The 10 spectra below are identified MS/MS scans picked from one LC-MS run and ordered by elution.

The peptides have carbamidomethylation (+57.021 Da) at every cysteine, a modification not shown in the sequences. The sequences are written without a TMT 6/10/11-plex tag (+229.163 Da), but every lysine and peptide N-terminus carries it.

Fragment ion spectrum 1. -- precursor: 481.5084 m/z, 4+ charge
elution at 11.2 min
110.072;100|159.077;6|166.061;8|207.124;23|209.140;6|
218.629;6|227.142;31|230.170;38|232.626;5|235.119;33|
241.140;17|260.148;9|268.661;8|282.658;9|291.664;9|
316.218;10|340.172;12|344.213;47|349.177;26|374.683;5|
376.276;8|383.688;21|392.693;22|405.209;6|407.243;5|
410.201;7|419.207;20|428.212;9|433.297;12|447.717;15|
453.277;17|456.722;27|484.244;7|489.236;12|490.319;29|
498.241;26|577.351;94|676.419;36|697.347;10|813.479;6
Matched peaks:
  376.28 y(1) +K
  433.30 y(2) +G
  490.32 y(3) +G
  577.35 y(4) +S
  676.42 y(5) +V
  813.48 y(6) +H
  407.24 y(6)(2+)
  344.21 b(1) +N
  241.14 b(2)(2+) +H
  291.66 b(3)(2+) +T
  697.35 b(4) +D
  349.18 b(4)(2+)
  392.69 b(5)(2+) +S
  428.21 b(6)(2+) +A
  456.72 b(7)(2+) +G
  232.63 b(2)-NH3(2+)
  282.66 b(3)-H2O(2+)
  340.17 b(4)-H2O(2+)
  383.69 b(5)-H2O(2+)
  419.21 b(6)-H2O(2+)
  447.72 b(7)-H2O(2+)
  498.24 b(8)-H2O(2+)
  316.22 a(1)
  453.28 a(2)
  159.08 internal SA
  207.12 internal PH-CO
  235.12 internal PH
  110.07 imm H
  230.17 cleaved tag
Likeliest peptide: NHTDSAGTPHVSGGK, almost certain
Mods: only the fixed ones; Monoisotopic mass: 1922.0012 Da; Observed mass: 1922.004 Da

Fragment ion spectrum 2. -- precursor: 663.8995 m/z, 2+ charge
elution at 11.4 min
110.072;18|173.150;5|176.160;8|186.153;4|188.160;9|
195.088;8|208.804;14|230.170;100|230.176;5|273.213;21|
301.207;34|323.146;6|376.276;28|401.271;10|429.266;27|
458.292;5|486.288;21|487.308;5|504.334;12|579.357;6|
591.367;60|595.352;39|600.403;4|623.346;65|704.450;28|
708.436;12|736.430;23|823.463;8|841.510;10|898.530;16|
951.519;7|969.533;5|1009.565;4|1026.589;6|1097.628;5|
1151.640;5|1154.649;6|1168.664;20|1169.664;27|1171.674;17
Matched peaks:
  376.28 y(1) +K
  504.33 y(2) +Q
  591.37 y(3) +S
  704.45 y(4) +I
  841.51 y(5) +H
  898.53 y(6) +G
  1026.59 y(7) +Q
  301.21 b(1) +A
  429.27 b(2) +Q
  486.29 b(3) +G
  623.35 b(4) +H
  736.43 b(5) +I
  823.46 b(6) +S
  951.52 b(7) +Q
  487.31 y(2)-NH3
  1009.57 y(7)-NH3
  273.21 a(1)
  401.27 a(2)
  458.29 a(3)
  595.35 a(4)
  708.44 a(5)
  195.09 internal GH
  323.15 internal QGH
  110.07 imm H
  230.17 cleaved tag
Likeliest peptide: AQGHISQK, almost certain
Mods: only the fixed ones; Monoisotopic mass: 1325.7821 Da; Observed mass: 1325.784 Da

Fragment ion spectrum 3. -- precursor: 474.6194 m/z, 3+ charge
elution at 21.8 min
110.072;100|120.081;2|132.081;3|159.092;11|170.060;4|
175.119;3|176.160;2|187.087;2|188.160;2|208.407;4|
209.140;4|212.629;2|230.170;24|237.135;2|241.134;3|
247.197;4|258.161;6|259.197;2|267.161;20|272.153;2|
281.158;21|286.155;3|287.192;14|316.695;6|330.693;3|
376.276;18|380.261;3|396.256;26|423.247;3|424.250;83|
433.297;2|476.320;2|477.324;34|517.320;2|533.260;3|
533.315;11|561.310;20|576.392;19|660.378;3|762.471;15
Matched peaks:
  376.28 y(1) +K
  477.32 y(2) +T
  576.39 y(3) +V
  762.47 y(4) +W
  287.19 b(1) +G
  424.25 b(2) +H
  212.63 b(2)(2+)
  561.31 b(3) +H
  281.16 b(3)(2+)
  660.38 b(4) +V
  330.69 b(4)(2+)
  272.15 b(3)-H2O(2+)
  259.20 a(1)
  396.26 a(2)
  533.32 a(3)
  209.14 internal HV-CO
  237.14 internal HV
  258.16 internal VW-CO
  286.16 internal VW
  110.07 imm H
  159.09 imm W
  230.17 cleaved tag
Likeliest peptide: GHHVWVTK, almost certain
Mods: only the fixed ones; Monoisotopic mass: 1420.8345 Da; Observed mass: 1420.836 Da

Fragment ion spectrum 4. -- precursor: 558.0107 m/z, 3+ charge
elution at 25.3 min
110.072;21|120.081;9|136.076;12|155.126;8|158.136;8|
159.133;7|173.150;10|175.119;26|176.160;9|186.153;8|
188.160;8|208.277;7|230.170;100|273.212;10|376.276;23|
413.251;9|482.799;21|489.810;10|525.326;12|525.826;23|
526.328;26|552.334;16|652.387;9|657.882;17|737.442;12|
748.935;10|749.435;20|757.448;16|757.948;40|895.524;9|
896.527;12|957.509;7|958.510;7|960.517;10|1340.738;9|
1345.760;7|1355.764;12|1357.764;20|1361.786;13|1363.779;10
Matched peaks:
  376.28 y(1) +K
  652.39 y(3) +FE
  552.33 precursor-NH3(3+)
  120.08 imm F
  136.08 imm Y
  230.17 cleaved tag
Likeliest peptide: KYNRFEK, highly likely
Mods: only the fixed ones; Monoisotopic mass: 1671.0077 Da; Observed mass: 1671.010 Da

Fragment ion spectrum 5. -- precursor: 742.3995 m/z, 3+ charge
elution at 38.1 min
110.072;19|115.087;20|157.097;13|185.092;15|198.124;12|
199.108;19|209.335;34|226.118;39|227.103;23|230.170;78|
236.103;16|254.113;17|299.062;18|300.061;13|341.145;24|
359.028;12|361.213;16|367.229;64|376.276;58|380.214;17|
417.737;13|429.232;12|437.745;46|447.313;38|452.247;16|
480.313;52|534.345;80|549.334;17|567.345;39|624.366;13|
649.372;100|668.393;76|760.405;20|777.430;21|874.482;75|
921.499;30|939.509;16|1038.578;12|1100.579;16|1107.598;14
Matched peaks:
  376.28 y(1) +K
  447.31 y(2) +A
  534.35 y(3) +S
  649.37 y(4) +D
  777.43 y(5) +Q
  874.48 y(6) +P
  437.75 y(6)(2+)
  1100.58 y(8) +PE
  367.23 b(1) +H
  480.31 b(2) +L
  567.35 b(3) +S
  668.39 b(4) +T
  939.51 b(7) +PSS
  1038.58 b(8) +V
  760.41 y(5)-NH3
  380.21 y(5)-H2O(2+)
  429.23 y(6)-NH3(2+)
  549.33 b(3)-H2O
  417.74 b(6)-H2O(2+)
  921.50 b(7)-H2O
  1107.60 b(9)-H2O
  157.10 internal PS-CO
  185.09 internal PS
  198.12 internal PQ-CO
  199.11 internal TP
  226.12 internal PQ
  227.10 internal PE
  341.15 internal PQD
  110.07 imm H
  230.17 cleaved tag
Likeliest peptide: HLSTPSSVSPEPQDSAK, almost certain
Mods: only the fixed ones; Monoisotopic mass: 2224.1741 Da; Observed mass: 2224.177 Da

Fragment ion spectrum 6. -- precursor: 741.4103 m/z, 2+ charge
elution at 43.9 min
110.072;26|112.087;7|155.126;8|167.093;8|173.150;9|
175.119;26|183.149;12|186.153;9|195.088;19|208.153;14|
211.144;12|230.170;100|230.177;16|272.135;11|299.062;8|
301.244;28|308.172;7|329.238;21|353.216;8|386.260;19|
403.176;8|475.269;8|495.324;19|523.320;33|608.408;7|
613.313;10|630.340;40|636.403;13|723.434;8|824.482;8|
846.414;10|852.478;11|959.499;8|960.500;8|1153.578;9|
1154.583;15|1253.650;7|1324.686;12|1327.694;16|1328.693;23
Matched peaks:
  175.12 y(1) +R
  630.34 y(5)
  846.41 y(7) +SE
  959.50 y(8) +L
  1153.58 y(10) +GH
  329.24 b(1) +V
  386.26 b(2) +G
  523.32 b(3) +H
  636.40 b(4) +L
  723.43 b(5) +S
  852.48 b(6) +E
  475.27 b(7)(2+) +P
  272.14 y(2)-NH3
  403.18 y(3)-NH3
  613.31 y(5)-NH3
  353.22 b(5)-H2O(2+)
  301.24 a(1)
  495.32 a(3)
  608.41 a(4)
  824.48 a(6)
  167.09 internal GH-CO
  183.15 internal PL-CO
  195.09 internal GH
  211.14 internal PL
  308.17 internal GHL
  110.07 imm H
  112.09 imm R-NH3
  230.17 cleaved tag
  960.50 y(8)+i
Likeliest peptide: VGHLSEPLMNR, almost certain
Mods: only the fixed ones; Monoisotopic mass: 1480.8023 Da; Observed mass: 1480.806 Da

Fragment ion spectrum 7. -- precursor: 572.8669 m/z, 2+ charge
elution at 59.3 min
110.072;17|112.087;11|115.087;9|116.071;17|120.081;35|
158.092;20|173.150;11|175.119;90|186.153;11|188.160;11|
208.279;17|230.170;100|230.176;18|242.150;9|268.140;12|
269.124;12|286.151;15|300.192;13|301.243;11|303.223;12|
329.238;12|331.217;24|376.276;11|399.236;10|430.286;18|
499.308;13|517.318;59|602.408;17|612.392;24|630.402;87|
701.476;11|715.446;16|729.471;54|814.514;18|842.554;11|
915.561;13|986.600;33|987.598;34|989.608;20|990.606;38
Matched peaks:
  175.12 y(1) +R
  715.45 y(6)
  814.51 y(7) +V
  331.22 b(1) +T
  430.29 b(2) +V
  517.32 b(3) +S
  630.40 b(4) +L
  729.47 b(5) +V
  842.55 b(6) +L
  158.09 y(1)-NH3
  286.15 y(2)-NH3
  399.24 y(3)-NH3
  499.31 b(3)-H2O
  612.39 b(4)-H2O
  303.22 a(1)
  602.41 a(4)
  701.48 a(5)
  242.15 internal LQ
  300.19 internal VSL
  112.09 imm R-NH3
  230.17 cleaved tag
Likeliest peptide: TVSLVLQR, almost certain
Mods: only the fixed ones; Monoisotopic mass: 1143.7178 Da; Observed mass: 1143.719 Da

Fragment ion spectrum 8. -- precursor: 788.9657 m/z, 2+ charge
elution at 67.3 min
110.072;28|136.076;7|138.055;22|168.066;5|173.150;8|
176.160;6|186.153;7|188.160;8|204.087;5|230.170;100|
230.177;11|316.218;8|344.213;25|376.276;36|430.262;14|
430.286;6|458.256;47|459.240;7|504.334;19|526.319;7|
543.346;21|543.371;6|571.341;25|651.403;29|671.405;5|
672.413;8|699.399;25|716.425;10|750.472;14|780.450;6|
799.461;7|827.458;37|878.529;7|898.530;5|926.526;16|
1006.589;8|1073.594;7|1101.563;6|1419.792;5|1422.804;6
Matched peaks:
  376.28 y(1) +K
  504.33 y(2) +Q
  651.40 y(3) +F
  750.47 y(4) +V
  878.53 y(5) +Q
  1006.59 y(6) +Q
  344.21 b(1) +N
  458.26 b(2) +N
  571.34 b(3) +I
  699.40 b(4) +Q
  827.46 b(5) +Q
  926.53 b(6) +V
  1073.59 b(7) +F
  316.22 a(1)
  430.26 a(2)
  543.35 a(3)
  671.41 a(4)
  799.46 a(5)
  898.53 a(6)
  780.45 precursor-NH3(2+)
  230.17 cleaved tag
Likeliest peptide: NNIQQVFQK, almost certain
Mods: only the fixed ones; Monoisotopic mass: 1575.9139 Da; Observed mass: 1575.917 Da

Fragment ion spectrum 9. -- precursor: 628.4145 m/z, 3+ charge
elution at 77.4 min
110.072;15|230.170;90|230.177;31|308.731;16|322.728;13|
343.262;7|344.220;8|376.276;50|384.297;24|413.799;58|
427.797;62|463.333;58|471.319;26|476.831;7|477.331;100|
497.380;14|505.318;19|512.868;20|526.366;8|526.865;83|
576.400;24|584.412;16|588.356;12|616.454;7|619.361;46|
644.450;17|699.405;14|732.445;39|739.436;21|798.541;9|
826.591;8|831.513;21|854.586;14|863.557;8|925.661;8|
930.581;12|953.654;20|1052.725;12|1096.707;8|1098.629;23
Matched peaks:
  376.28 y(1) +K
  505.32 y(2) +E
  619.36 y(3) +N
  732.45 y(4) +I
  831.51 y(5) +V
  930.58 y(6) +V
  644.45 b(2) +GK
  322.73 b(2)(2+)
  854.59 b(4) +PL
  427.80 b(4)(2+)
  953.65 b(5) +V
  477.33 b(5)(2+)
  1052.73 b(6) +V
  526.87 b(6)(2+)
  576.40 b(7)(2+) +V
  616.45 a(2)
  826.59 a(4)
  925.66 a(5)
  230.17 cleaved tag
Likeliest peptide: GKPLVVVINEK, almost certain
Mods: only the fixed ones; Monoisotopic mass: 1882.2224 Da; Observed mass: 1882.222 Da

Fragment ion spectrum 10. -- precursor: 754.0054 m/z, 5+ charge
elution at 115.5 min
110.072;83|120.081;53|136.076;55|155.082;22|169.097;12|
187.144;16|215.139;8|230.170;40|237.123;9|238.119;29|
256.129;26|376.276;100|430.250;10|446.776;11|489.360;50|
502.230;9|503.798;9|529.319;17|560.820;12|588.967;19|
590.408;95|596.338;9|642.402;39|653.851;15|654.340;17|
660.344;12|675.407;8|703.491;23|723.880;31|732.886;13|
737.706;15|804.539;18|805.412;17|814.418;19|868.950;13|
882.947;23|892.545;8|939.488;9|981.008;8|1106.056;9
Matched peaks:
  376.28 y(1) +K
  489.36 y(2) +I
  590.41 y(3) +T
  703.49 y(4) +I
  804.54 y(5) +T
  430.25 b(2) +AE
  529.32 b(3) +V
  642.40 b(4) +L
  892.55 b(6) +IH
  446.78 b(6)(2+)
  503.80 b(7)(2+) +N
  560.82 b(8)(2+) +N
  596.34 b(9)(2+) +A
  653.85 b(10)(2+) +D
  732.89 b(12)(2+) +GT
  814.42 b(13)(2+) +Y
  882.95 b(14)(2+) +H
  588.97 b(14)(3+)
  939.49 b(15)(2+) +I
  660.34 b(16)(3+) +T
  723.88 b(12)-H2O(2+)
  805.41 b(13)-H2O(2+)
  981.01 b(16)-H2O(2+)
  1106.06 b(18)-H2O(2+)
  155.08 internal PG
  169.10 internal PA
  187.14 internal IT-CO
  215.14 internal IT
  238.12 internal SPA-H2O
  256.13 internal SPA
  110.07 imm H
  120.08 imm F
  136.08 imm Y
  230.17 cleaved tag
Likeliest peptide: AEVLIHNNADGTYHITYSPAFPGTYTITIK, almost certain
Mods: only the fixed ones; Monoisotopic mass: 3764.9820 Da; Observed mass: 3764.991 Da

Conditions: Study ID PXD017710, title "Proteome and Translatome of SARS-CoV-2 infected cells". The analysed material came from Homo sapiens. Recorded for this sample: run type: fraction series; material: cells; fraction: 7. Digestion: trypsin. Setup: Q Exactive HF, HCD.